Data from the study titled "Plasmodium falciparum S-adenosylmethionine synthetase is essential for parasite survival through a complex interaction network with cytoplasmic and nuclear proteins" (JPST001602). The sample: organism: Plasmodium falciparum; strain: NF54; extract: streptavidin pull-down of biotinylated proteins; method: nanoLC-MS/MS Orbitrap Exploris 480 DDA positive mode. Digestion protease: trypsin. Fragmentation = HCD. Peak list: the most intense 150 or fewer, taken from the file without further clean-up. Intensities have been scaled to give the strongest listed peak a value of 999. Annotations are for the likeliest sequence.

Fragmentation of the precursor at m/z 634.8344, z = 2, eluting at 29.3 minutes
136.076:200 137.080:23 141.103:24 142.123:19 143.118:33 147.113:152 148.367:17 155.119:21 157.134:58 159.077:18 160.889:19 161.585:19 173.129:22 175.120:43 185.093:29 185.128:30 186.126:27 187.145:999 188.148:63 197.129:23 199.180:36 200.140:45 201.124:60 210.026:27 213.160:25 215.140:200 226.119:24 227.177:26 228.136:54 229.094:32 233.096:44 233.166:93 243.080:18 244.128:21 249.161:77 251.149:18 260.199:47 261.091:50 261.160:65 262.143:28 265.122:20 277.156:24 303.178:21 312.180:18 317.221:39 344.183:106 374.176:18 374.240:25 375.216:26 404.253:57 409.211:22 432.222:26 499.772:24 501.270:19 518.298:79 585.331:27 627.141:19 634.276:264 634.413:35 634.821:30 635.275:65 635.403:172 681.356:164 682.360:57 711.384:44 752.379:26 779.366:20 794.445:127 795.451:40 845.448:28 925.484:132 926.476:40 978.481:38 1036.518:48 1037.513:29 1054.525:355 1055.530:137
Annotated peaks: 147.113 = y1; 260.199 = y2; 317.221 = y3; 404.253 = y4; 518.298 = y5; 681.356 = y6; 794.445 = y7; 925.484 = y8; 1054.525 = y9; 215.140 = b2; 344.183 = b3; 501.270 = y5-NH3; 1036.518 = y9-H2O; 197.129 = b2-H2O; 187.145 = a2; 233.096 = EM-CO internal; 243.080 = EM-H2O internal; 249.161 = LY-CO internal; 261.091 = EM internal; 277.156 = LY internal; 374.176 = IEM internal; 136.076 = immonium Y; 137.080 = immonium Y 13C; 188.148 = a2 13C; 682.360 = y6 13C; 795.451 = y7 13C; 1037.513 = y9-H2O 13C; 1055.530 = y9 13C
Best candidate: TIEMLYNSGIK, very strong
Mods: none | Molecular formula: C56H93N13O18S | Monoisotopic mass: 1267.6482 Da | Precursor mass error: +4.7 ppm | Cleavages seen: 9 of 10 | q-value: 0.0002 | Precursor neutral mass: 1267.654 Da | Stretches of unproven order: T1-I2